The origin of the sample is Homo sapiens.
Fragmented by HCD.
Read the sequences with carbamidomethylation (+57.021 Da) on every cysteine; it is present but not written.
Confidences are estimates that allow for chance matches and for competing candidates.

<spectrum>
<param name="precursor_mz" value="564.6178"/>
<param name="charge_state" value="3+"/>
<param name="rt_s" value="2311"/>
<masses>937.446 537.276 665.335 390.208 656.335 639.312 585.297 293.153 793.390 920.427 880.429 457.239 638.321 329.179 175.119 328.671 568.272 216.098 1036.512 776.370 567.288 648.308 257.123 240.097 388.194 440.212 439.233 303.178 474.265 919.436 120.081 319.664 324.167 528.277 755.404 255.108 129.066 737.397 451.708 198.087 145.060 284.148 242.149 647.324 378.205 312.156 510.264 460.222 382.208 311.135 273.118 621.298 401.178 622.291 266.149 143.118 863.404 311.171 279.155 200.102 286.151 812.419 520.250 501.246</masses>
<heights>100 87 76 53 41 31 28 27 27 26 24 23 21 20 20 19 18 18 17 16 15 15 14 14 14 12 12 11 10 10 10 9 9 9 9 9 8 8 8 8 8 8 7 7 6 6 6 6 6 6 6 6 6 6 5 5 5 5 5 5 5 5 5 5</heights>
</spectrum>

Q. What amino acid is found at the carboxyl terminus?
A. R, arginine.

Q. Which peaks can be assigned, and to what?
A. {"y_1": 175.119, "y_2": 303.178, "y_3": 390.208, "y_4": 537.276, "y_5": 665.335, "y_6": 793.390, "y_7": 880.429, "y_8": 937.446, "y_9": 1036.512, "b_2": 216.098, "b_3": 329.179, "b_4": 457.239, "b_5": 585.297, "b_6": 656.335, "b_7": 755.404, "b_8": 812.419, "y_2-17": 286.151, "y_4-17": 520.250, "y_5-18": 647.324, "y_5-17": 648.308, "y_5-18(2+)": 324.167, "y_6-17": 776.370, "y_6-18(2+)": 388.194, "y_7-17": 863.404, "y_8-18": 919.436, "y_8-17": 920.427, "y_8-18(2+)": 460.222, "b_2-18": 198.087, "b_3-18": 311.171, "b_3-17": 312.156, "b_4-18": 439.233, "b_4-17": 440.212, "b_5-18": 567.288, "b_5-17": 568.272, "b_6-18": 638.321, "b_6-17": 639.312, "b_7-18": 737.397, "GS internal": 145.060, "QA internal": 200.102, "LQ internal": 242.149, "GSQ-18 internal": 255.108, "QQ internal": 257.123, "GSQ internal": 273.118, "GSQQ internal": 401.178, "imm(F)": 120.081}

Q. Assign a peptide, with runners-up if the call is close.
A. QSLQQAVGSQQFSQR - high, 99%